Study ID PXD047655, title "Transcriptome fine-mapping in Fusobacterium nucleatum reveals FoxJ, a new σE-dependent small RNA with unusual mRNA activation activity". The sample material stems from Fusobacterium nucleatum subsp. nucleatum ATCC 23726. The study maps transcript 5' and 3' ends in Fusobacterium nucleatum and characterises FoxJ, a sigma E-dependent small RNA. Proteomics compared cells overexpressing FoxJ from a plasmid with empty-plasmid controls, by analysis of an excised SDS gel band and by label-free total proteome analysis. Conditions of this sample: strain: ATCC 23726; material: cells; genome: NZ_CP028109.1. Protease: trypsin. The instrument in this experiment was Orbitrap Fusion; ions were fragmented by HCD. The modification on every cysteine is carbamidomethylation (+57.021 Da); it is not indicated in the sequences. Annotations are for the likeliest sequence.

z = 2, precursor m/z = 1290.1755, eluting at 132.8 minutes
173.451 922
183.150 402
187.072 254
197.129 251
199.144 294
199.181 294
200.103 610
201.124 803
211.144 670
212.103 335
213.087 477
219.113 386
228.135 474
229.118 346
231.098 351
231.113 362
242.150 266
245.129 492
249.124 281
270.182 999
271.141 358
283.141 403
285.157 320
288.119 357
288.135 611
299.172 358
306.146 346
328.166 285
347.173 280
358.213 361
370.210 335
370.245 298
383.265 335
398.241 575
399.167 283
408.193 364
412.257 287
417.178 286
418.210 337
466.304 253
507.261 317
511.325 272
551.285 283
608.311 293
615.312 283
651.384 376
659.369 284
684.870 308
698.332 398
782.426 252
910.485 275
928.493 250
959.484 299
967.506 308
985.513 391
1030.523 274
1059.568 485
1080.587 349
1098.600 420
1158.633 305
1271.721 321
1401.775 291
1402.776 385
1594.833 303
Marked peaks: b3 +VGI = 270.182 | b4 +I = 383.265 | b6 +GA = 511.325 | b11 = 928.493 | b12 +G = 985.513 | b13 +I = 1098.600 | b8-H2O = 651.384 | b9-H2O = 782.426 | b11-H2O = 910.485 | b12-H2O = 967.506 | b13-H2O = 1080.587
Putative peptide: VGIIGAGTMGAGIAQAFAQTEGFTVVL 0.60